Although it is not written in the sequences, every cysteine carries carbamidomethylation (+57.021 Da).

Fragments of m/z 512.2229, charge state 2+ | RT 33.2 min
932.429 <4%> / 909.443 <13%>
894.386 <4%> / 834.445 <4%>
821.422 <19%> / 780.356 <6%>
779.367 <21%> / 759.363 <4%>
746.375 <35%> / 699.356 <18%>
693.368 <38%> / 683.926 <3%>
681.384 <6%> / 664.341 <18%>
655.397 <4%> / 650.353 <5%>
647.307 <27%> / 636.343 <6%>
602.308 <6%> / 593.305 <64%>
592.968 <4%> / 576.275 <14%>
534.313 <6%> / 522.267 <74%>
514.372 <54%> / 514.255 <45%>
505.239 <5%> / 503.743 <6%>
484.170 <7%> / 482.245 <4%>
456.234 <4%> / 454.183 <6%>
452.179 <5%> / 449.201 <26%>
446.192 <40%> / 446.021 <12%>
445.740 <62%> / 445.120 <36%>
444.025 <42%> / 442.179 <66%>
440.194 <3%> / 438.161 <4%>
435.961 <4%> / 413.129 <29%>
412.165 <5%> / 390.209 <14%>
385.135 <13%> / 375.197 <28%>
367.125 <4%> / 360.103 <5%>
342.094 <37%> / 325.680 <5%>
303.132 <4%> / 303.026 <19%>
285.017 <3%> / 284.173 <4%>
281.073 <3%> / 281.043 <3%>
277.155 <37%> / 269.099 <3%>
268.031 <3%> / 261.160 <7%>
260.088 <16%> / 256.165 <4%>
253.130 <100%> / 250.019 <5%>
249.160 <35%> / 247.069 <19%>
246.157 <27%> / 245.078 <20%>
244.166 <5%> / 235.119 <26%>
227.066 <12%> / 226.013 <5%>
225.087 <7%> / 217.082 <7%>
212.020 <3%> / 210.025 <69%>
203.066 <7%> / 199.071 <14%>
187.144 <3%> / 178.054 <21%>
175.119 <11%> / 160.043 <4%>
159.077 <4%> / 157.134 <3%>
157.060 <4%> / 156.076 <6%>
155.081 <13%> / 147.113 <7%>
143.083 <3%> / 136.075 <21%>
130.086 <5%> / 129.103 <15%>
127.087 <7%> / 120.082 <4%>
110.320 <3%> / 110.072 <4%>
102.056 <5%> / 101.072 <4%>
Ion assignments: 102.056 [a1], 120.082 [immonium F], 175.119 [y1], 217.082 [a2], 227.066 [b2-H2O], 245.078 [b2], 246.157 [y2], 342.094 [b3-H2O], 360.103 [b3], 375.197 [y3], 413.129 [b4-H2O], 484.170 [b5-H2O], 505.239 [y4-NH3], 522.267 [y4], 576.275 [y5-NH3], 593.305 [y5], 647.307 [y6-NH3], 664.341 [y6], 779.367 [y7], 894.386 [y8]
Putative IDs:
#1 EDDAAFEAR - 0.99
Precursor mass error: +0.7 ppm | Intensity explained: 26% | Backbone bonds with an ion: 8 of 8 | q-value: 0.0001 | Precursor neutral mass: 1022.431 Da

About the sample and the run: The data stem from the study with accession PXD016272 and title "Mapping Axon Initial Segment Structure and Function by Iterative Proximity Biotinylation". The biological material was derived from Rattus norvegicus. Sample conditions: strain: Sprague-Dawley; material: primary hippocampal neurons; extract: streptavidin pull-down of biotinylated proteins. The sample was digested using trypsin. Fragmentation was done with HCD.